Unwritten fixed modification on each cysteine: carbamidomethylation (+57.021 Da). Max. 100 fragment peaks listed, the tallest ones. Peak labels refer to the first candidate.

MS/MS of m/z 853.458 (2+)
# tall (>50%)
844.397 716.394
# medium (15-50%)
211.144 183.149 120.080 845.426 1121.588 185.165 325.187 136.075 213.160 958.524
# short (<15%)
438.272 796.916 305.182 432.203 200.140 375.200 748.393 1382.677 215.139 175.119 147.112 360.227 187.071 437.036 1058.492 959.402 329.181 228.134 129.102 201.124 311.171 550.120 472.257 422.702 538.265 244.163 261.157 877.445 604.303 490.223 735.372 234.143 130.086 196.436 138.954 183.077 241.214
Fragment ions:
m/z 147.112: y1 +K
m/z 234.143: y2 +S
m/z 305.182: y3 +A
m/z 716.394: y7
m/z 845.426: y8 +E
m/z 958.524: y9 +I
m/z 1121.588: y10 +Y
m/z 1382.677: y12 +NF
m/z 796.916: y14^2+ +PI
m/z 211.144: b2 +LP
m/z 438.272: b4 +IN
m/z 748.393: b6 +FY
m/z 129.102: y1-18
m/z 130.086: y1-17
m/z 183.149: a2
m/z 200.140: internal IN-28
m/z 201.124: internal SL
m/z 228.134: internal IN
m/z 325.187: internal PIN
m/z 375.200: internal INF
m/z 472.257: internal PINF
m/z 538.265: internal INFY
m/z 120.080: immonium F
m/z 136.075: immonium Y
Candidates:
- LPINFYIEPNSLASK [99%]
Mods: none
Chemical formula: C80H124N18O23
Explained intensity: 59%
Bonds covered: 11 of 14
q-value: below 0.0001

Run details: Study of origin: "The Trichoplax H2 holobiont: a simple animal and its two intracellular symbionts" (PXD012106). Sample organism: Trichoplax sp. H2. Experimental condition: material: whole animals. Enzyme: trypsin. Mass spectrometer: Q Exactive. Fragmentation method: HCD.